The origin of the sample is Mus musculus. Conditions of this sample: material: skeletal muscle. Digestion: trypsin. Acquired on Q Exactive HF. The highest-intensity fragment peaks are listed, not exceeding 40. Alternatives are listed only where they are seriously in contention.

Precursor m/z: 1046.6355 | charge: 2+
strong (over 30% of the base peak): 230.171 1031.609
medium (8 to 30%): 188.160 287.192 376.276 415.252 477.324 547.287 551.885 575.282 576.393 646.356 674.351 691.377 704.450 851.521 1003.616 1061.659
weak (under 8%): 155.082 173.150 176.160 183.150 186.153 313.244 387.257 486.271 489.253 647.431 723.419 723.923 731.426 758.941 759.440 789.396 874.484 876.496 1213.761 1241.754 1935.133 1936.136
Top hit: [+229.1629]-GQC[+57.0215]VK[+229.1629]PLFGAVTK[+229.1629], almost certain
Formula: C87[13C]12H165N20[15N]3O23S
Matched intensity: 79%
Bonds covered: 11 of 12
Species: Mus musculus
Measured neutral mass: 2091.256 Da
Interpreted peaks:
230.171,cleaved tag
287.192,b1+
376.276,y1+
387.257,a2+
415.252,b2+
477.324,y2+
486.271,internal-PLFGA
547.287,a3+
575.282,b3+
576.393,y3+
646.356,a4+
647.431,y4+
674.351,b4+
704.450,y5+
723.419,b9++
723.923,b9++ 13C
758.941,b10++
759.440,b10++ 13C
851.521,y6+
1003.616,a5+
1031.609,b5+
1061.659,y8+
1241.754,b7+